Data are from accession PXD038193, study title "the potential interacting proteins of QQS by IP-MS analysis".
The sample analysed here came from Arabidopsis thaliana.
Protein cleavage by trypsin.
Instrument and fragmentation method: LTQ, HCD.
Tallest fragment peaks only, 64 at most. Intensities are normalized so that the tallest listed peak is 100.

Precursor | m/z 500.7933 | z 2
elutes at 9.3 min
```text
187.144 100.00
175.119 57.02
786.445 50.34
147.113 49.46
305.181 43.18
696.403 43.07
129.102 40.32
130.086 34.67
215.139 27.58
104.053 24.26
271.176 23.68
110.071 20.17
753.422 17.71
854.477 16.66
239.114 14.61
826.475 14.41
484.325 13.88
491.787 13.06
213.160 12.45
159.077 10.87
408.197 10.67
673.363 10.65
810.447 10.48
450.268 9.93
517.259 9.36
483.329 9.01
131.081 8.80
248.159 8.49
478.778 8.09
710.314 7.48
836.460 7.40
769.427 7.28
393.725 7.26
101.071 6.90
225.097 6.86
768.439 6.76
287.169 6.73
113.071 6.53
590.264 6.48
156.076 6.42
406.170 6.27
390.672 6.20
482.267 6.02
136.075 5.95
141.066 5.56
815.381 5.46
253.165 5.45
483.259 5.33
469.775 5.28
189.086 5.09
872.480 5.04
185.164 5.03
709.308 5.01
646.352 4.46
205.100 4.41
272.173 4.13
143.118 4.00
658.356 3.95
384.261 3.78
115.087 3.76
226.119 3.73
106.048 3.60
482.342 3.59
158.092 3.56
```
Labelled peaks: 129.102: y1-H2O, 130.086: y1-NH3, 131.081: int. GT-CO, 141.066: int. GT-H2O, 147.113: y1, 159.077: int. GT, 187.144: a2, 215.139: b2, 248.159: y2, 287.169: y3-H2O, 305.181: y3, 393.725: y7^2, 450.268: y8^2, 484.325: b4, 491.787: prec-H2O^2, 517.259: y5, 673.363: y6, 696.403: b6, 753.422: b7, 768.439: y7-H2O, 769.427: y7-NH3, 786.445: y7, 826.475: a8, 836.460: b8-H2O, 854.477: b8
Match: TLIRPDGTK (prob. 99%)
Calculated mass: 999.5713 Da
Share of listed intensity explained: 62%
Bond coverage: 7 of 8
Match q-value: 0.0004
Measured neutral mass: 999.572 Da
Cleavage: one end was not made by the enzyme
Order not shown by the fragments: P5-D6